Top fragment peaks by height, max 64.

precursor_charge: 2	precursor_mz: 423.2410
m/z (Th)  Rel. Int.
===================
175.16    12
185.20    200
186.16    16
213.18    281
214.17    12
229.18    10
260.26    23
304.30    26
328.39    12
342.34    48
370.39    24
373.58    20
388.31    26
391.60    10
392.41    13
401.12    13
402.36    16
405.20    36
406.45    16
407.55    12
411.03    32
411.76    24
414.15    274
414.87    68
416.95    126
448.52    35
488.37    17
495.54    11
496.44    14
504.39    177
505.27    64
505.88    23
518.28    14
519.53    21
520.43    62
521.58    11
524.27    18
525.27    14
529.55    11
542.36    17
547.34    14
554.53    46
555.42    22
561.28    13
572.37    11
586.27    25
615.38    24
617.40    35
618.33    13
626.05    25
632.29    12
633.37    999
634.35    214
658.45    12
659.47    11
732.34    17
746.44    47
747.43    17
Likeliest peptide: VLESLER
ID confidence: 0.50
Other candidates: VLESIER, probability 0.50
Annotated peaks (best match): {"185.20": "a_2", "213.18": "b_2", "304.30": "y_2", "342.34": "b_3", "414.15": "p-H2O 2+", "416.95": "y_3", "504.39": "y_4", "505.27": "y_4 M+1", "615.38": "y_5-H2O", "633.37": "y_5", "634.35": "y_5 M+1", "746.44": "y_6", "747.43": "y_6 M+1"}

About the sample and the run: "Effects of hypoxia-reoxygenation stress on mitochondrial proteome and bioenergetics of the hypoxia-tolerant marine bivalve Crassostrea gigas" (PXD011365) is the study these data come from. The sample material stems from Magallana gigas. The proteins underwent trypsin digestion. Fragments were measured at unit resolution, so match them within 0.5 m/z.